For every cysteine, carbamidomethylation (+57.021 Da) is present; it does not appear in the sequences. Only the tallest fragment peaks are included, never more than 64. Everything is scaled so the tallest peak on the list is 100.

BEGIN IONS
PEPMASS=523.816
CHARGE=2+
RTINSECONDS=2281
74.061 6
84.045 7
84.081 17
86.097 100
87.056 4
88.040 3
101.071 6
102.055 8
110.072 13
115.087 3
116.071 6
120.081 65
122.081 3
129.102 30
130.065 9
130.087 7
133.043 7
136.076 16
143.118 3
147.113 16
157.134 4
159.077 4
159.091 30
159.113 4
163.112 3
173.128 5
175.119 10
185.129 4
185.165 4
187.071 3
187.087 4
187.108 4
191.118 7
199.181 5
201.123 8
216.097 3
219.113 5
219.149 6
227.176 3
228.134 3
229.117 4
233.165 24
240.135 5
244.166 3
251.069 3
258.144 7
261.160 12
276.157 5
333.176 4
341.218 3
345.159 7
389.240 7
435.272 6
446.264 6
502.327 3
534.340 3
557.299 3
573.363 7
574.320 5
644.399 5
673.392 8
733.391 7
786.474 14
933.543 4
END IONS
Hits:
1. LFLVQLGEK (prob. 0.99)
Mods: none
Calculated mass: 1045.6172 Da
Share of listed intensity explained: 60%
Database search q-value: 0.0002
Peaks accounted for: 147.113 [y1], 276.157 [y2], 333.176 [y3], 446.264 [y4], 574.320 [y5], 673.392 [y6], 786.474 [y7], 933.543 [y8], 261.160 [b2], 129.102 [y1-18], 130.087 [y1-17], 258.144 [y2-18], 557.299 [y5-17], 233.165 [a2], 159.077 [int(GE-28)], 187.071 [int(GE)], 228.134 [int(VQ)], 341.218 [int(LVQ)], 84.045 [imm(E-18)], 84.081 [imm(K-17)], 86.097 [imm(L/I)], 101.071 [imm(Q)], 102.055 [imm(E)], 120.081 [imm(F)]

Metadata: Organism of origin: Pocillopora acuta. The study asks which coral proteins change at the onset of metamorphosis, from swimming planula to the metamorphosis-committed settler (stage 4). Pools of larvae from distinct brooding Pocillopora acuta parent colonies were sampled at both stages to consider maternal carry-over effects. Sample conditions: material: whole larvae (pool of 10); time: stage 4 settler. Digestion protease: trypsin. These are HCD spectra acquired on Q Exactive HF.